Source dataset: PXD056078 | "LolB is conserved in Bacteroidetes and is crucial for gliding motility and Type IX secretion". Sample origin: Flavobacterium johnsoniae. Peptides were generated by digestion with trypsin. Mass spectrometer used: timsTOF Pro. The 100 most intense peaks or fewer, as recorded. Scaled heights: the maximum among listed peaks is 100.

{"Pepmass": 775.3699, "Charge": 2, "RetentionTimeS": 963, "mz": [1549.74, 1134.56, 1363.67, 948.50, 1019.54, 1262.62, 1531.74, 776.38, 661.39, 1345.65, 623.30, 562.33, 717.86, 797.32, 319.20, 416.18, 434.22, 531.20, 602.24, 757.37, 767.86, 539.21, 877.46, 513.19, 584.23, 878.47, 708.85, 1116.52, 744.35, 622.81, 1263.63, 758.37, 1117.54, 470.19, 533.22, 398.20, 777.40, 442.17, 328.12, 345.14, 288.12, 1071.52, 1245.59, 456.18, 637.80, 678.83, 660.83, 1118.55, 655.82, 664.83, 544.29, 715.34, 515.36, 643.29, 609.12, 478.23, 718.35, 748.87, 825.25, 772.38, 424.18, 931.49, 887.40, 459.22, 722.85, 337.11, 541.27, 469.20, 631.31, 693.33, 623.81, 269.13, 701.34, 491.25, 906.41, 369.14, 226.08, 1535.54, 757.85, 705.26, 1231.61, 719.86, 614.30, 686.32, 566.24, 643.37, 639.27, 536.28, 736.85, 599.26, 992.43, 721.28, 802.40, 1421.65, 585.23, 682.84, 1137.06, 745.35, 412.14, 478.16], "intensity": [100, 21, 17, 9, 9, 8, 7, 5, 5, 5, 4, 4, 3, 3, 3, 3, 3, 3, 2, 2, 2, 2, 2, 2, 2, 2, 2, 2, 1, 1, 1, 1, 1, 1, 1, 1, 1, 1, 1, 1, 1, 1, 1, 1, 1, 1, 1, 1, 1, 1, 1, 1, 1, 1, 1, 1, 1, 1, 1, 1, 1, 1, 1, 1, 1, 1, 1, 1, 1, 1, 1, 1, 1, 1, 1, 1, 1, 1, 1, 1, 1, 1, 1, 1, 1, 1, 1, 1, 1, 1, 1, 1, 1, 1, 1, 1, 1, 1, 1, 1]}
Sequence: DATQN[Deamidated]AATDVKDATK
Estimated confidence: confident, 99%
Calculated monoisotopic mass: 1548.7267 Da
Explained intensity: 79%
Cleavages seen: 11 of 14
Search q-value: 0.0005
Source protein: Late embryogenesis abundant protein (SAMN05444388_101126, A0A1M6RQP1)
Position in protein: 66-80
Order not shown by the fragments: T8-D9, A13-K15
Interpreted peaks:
1549.74  precursor+
1134.56  y11+
1363.67  y13+
948.50  y9+
1019.54  y10+
1262.62  y12+
661.39  y6+
1345.65  y13-H2O+
623.30  y12-NH3++
562.33  y5+
717.86  y14++
319.20  y3+
416.18  b4+
434.22  y4+
531.20  b5+
602.24  b6+
877.46  y8+
513.19  b5-H2O+
584.23  b6-H2O+
878.47  y8+ isotope
708.85  y14-H2O++
1116.52  b11+
622.81  y12-H2O++
1263.63  y12+ isotope
1117.54  y11-NH3+
345.14  int. TQN[Deamidated]
288.12  b3+
1245.59  y12-NH3+
1118.55  y11-NH3+ isotope
643.29  b13-NH3++
931.49  y9-NH3+
693.33  b14-H2O++
623.81  y12-NH3++ isotope
643.37  y6-H2O+
585.23  b6-H2O+ isotope